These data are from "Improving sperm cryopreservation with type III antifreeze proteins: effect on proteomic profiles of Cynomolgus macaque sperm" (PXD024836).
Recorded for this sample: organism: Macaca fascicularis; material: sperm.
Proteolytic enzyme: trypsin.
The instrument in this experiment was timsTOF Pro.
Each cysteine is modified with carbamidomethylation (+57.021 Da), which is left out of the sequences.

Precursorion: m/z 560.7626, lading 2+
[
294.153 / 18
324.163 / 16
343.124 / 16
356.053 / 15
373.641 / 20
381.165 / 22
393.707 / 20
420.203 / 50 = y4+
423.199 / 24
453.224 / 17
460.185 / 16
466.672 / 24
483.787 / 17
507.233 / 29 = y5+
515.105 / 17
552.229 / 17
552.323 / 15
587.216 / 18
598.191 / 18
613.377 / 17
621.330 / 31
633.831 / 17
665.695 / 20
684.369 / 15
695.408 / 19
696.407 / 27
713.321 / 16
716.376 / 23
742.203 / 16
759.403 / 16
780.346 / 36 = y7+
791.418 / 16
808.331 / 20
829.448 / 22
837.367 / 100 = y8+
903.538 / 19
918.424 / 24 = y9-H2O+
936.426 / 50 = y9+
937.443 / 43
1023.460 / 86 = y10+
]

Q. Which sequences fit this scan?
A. {"PSVGCISGSEK": "confident"}

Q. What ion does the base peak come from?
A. At m/z 837.367 the ion is y8+, which denotes the last 8 residues (GCISGSEK), charge 1+.